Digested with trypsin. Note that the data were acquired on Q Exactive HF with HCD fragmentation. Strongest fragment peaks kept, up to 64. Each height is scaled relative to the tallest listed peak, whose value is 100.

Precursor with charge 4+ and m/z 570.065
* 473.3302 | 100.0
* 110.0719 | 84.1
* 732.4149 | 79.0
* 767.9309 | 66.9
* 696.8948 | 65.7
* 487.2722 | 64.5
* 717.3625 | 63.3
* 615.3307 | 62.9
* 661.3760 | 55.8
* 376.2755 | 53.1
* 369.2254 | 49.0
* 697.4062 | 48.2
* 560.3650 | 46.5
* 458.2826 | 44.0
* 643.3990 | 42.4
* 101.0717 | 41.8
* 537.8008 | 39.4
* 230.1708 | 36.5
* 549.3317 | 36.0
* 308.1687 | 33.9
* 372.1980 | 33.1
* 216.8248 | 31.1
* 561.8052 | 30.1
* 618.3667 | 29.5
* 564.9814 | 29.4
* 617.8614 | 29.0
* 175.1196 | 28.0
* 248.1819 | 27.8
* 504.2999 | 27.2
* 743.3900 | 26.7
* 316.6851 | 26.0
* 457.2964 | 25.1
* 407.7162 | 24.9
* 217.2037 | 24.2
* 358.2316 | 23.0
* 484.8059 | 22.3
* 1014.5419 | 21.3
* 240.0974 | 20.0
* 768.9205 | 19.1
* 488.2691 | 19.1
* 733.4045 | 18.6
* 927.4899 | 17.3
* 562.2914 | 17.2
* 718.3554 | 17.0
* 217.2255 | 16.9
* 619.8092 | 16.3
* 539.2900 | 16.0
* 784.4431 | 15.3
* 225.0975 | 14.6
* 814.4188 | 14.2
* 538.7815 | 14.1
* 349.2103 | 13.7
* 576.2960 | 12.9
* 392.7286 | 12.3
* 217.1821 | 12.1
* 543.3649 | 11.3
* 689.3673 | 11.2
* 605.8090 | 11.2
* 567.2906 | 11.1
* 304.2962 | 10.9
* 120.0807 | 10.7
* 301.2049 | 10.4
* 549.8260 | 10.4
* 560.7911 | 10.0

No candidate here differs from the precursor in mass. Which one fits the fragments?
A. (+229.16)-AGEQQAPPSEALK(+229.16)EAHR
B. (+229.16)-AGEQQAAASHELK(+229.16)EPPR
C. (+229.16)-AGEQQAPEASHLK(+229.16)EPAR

Candidate B. b and y ions matched in the spectrum: 9 for A, 15 for B and 9 for C.

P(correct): 99%
Interpreted peaks:
  101.0717 Q immonium
  110.0719 H immonium
  175.1196 y1
  230.1708 whole tag
  301.2049 b1
  358.2316 b2
  369.2254 y3
  484.8059 y6^2
  487.2722 b3
  549.3317 y7^2
  615.3307 b4
  617.8614 y8^2
  618.3667 y8^2 M+1
  661.3760 y9^2
  696.8948 y10^2
  732.4149 y11^2
  743.3900 b5
  767.9309 y12^2
  814.4188 b6